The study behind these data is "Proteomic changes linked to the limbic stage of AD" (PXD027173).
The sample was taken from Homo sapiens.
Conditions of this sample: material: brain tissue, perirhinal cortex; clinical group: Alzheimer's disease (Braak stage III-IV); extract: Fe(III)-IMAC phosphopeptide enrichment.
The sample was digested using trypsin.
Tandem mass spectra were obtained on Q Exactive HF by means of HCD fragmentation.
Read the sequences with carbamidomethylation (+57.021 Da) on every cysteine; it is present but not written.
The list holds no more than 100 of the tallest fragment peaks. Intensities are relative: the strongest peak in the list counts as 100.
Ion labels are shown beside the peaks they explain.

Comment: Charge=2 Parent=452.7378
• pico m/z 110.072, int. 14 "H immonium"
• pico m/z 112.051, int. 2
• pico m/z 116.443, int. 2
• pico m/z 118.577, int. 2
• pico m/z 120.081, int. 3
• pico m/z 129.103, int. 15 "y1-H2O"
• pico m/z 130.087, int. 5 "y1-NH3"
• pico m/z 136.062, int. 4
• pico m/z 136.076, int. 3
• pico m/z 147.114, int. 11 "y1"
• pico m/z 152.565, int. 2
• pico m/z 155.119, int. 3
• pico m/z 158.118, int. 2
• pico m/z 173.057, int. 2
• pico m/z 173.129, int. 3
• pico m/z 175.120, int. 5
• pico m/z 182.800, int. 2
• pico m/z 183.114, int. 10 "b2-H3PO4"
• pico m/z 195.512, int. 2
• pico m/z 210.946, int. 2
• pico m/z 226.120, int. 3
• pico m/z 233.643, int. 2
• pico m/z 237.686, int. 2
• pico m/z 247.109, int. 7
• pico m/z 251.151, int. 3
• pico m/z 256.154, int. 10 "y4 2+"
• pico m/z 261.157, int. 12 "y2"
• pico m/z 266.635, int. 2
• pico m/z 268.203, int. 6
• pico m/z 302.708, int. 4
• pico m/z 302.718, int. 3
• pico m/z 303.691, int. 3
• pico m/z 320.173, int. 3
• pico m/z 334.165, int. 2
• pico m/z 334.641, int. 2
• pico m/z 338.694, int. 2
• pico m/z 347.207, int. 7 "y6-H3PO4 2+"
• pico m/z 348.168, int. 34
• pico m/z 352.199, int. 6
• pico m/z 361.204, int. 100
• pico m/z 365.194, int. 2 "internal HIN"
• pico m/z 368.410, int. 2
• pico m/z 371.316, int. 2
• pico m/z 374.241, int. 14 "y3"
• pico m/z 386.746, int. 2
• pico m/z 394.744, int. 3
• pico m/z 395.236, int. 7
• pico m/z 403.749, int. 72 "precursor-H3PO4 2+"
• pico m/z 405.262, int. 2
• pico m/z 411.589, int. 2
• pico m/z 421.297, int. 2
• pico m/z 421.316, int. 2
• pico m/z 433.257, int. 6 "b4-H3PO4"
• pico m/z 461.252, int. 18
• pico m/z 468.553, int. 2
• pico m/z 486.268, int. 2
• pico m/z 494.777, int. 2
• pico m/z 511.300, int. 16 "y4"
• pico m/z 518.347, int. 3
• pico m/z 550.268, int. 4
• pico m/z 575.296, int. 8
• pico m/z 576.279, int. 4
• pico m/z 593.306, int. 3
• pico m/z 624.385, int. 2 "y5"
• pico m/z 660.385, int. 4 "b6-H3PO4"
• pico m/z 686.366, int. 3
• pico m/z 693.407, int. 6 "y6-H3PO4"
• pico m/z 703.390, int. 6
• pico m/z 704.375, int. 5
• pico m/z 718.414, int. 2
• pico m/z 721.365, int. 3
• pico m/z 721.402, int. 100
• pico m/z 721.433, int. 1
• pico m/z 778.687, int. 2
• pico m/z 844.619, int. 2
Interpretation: LS(+79.97)IHINK
How sure: firm, 99%
Formula: C37H66N11O13P
Precursor error: +3.5 ppm
Bonds covered: 5 of 6
Source protein: Metabotropic glutamate receptor 5 (GRM5, P41594)
Taxon: Homo sapiens
Measured neutral mass: 903.461 Da